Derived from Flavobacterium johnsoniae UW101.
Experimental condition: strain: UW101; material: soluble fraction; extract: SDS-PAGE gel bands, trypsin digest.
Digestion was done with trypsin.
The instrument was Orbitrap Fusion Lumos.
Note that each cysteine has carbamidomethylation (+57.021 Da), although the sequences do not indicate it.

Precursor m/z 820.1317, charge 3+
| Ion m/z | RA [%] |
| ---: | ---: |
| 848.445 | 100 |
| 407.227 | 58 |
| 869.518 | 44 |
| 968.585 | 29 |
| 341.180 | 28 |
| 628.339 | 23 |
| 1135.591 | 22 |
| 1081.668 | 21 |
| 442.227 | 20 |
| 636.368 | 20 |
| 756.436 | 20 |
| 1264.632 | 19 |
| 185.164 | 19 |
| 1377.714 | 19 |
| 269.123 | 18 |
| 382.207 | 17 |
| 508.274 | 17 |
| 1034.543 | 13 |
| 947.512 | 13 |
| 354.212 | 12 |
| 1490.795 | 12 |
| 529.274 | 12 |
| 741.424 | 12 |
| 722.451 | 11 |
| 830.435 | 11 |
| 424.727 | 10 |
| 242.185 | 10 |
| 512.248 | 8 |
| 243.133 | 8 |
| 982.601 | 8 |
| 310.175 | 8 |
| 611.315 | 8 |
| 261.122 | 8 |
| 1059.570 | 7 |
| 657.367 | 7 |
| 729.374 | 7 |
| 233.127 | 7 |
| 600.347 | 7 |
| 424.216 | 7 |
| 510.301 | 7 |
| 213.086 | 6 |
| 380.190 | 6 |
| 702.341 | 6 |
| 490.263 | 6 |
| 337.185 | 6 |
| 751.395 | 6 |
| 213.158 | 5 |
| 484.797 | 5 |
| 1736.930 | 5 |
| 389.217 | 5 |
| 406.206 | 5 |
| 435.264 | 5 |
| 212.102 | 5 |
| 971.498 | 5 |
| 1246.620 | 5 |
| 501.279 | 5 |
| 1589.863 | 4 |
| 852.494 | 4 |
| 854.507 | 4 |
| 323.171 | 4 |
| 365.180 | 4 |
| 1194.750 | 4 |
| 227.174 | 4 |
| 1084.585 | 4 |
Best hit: VLKPNGIFVILETSVPDKTPYK (confidence 0.99)
Elemental formula: C116H188N26O32
Error: -6.1 ppm
Explained intensity: 85%
Bonds covered: 16 of 21
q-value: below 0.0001
Protein: Demethylmenaquinone methyltransferase (menG, A5FJX1)
Measured neutral mass: 2457.373 Da
Labelled peaks: 310.175 is y2, 407.227 is y3, 508.274 is y4, 636.368 is y5, 751.395 is y6, 848.445 is y7, 424.727 is y7++, 947.512 is y8, 1034.543 is y9, 1135.591 is y10, 1264.632 is y11, 1377.714 is y12, 1490.795 is y13, 1589.863 is y14, 1736.930 is y15, 1059.570 is y19++, 213.158 is b2, 722.451 is b7, 869.518 is b8, 435.264 is b8++, 968.585 is b9, 484.797 is b9++, 1081.668 is b10, 1194.750 is b11, 756.436 is b14++, 854.507 is b16++, 389.217 is y3-H2O, 490.263 is y4-H2O, 830.435 is y7-H2O, 1246.620 is y11-H2O, 852.494 is b8-NH3, 185.164 is a2, 212.102 is internal PN, 213.086 is internal PD, 227.174 is internal IL, 233.127 is internal PY-CO, 242.185 is internal LK, 243.133 is internal LE, 261.122 is internal PY, 269.123 is internal PNG, 341.180 is internal PDK, 382.207 is internal PNGI, 442.227 is internal PDKT, 529.274 is internal PNGIF, 628.339 is internal PNGIFV, 702.341 is internal PDKTPY